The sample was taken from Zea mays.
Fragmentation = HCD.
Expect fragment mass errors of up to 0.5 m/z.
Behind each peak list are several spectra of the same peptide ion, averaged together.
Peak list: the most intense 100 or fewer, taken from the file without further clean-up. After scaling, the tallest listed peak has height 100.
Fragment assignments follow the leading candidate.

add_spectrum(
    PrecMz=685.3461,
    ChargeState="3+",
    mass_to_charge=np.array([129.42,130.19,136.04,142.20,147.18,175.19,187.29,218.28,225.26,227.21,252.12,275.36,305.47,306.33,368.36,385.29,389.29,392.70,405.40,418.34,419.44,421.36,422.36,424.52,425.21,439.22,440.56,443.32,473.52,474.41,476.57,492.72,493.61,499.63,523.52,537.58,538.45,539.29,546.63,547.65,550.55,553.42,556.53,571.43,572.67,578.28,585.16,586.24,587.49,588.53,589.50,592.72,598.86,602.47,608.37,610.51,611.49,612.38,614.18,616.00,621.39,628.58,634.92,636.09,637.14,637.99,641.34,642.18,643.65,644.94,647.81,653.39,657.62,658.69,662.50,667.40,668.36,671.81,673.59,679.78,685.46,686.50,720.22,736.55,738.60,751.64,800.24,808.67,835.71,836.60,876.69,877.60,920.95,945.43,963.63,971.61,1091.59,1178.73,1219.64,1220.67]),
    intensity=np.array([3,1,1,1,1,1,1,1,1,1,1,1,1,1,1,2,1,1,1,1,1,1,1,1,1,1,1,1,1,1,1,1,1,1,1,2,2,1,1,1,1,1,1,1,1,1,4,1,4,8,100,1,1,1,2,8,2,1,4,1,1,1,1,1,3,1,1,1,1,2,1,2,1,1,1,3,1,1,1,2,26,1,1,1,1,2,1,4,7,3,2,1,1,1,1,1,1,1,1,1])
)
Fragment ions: y3 (385.29), y10++ (589.50), y12++ (751.64), y13++ (808.67), y14+++ (585.16), y15+++ (614.18)
Match: LTSHNC(cam)YSQQPKPQPIR (very strong)
Elemental formula: C88H140N28O27S
Share of listed intensity explained: 45%
Bonds covered: 6 of 16